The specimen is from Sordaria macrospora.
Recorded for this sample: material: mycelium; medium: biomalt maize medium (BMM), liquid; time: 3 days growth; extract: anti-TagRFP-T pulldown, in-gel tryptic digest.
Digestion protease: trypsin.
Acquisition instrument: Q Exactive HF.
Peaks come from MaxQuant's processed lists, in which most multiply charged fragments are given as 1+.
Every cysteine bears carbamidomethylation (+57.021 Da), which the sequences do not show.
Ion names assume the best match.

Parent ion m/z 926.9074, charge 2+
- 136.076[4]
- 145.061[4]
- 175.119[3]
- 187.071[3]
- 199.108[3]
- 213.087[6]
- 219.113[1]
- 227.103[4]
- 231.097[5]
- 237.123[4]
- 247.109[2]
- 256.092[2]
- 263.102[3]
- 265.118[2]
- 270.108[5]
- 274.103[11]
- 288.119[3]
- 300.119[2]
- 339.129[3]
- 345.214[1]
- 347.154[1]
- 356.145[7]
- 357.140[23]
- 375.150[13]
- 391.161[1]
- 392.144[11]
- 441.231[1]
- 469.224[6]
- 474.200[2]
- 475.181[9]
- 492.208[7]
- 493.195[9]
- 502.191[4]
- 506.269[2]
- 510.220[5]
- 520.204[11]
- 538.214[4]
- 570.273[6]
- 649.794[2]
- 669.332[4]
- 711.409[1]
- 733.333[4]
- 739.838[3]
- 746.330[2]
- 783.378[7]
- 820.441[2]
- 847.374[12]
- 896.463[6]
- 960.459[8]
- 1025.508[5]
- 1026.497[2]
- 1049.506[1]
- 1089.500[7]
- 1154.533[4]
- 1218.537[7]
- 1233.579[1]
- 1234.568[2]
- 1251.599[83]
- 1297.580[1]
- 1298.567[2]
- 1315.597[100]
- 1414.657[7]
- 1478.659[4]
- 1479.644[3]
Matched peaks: 175.119 y1 +R; 469.224 y3 +FM(ox); 570.273 y4 +T; 733.333 y5 +Y; 847.374 y6 +N; 960.459 y7 +I; 1089.500 y8 +E; 1218.537 y9 +E; 1315.597 y10 +P; 1478.659 y11 +Y; 739.838 y11 2+; 145.061 b2 +SG; 274.103 b3 +E; 375.150 b4 +T; 538.214 b5 +Y; 506.269 y4-CH4SO; 669.332 y5-CH4SO; 783.378 y6-CH4SO; 896.463 y7-CH4SO; 1025.508 y8-CH4SO; 1251.599 y10-CH4SO; 1297.580 y10-H2O; 1298.567 y10-NH3; 649.794 y10-NH3 2+; 1414.657 y11-CH4SO; 256.092 b3-H2O; 357.140 b4-H2O; 520.204 b5-H2O; 347.154 a4; 510.220 a5; 187.071 GE internal; 199.108 PE-CO internal; 213.087 ET-H2O internal; 227.103 PE internal; 231.097 ET internal; 237.123 TY-CO internal; 247.109 TY-H2O internal; 265.118 TY internal; 270.108 GET-H2O internal; 288.119 GET internal; 356.145 PEE internal; 746.330 PEEINY internal; 136.076 imm(Y)
Proposed peptide: SGETYPEEINYTFM(ox)R
Match confidence: 99%
Other candidates: nothing close
Modifications: oxidation on M14
Elemental formula: C81H117N19O29S
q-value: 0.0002
Protein: Dolichyl-phosphate-mannose--protein mannosyltransferase (SMACR_02375, A0A8S8ZR10)
Observed mass: 1851.800 Da
Residues whose order the peaks leave open: S1-G2, F13-M14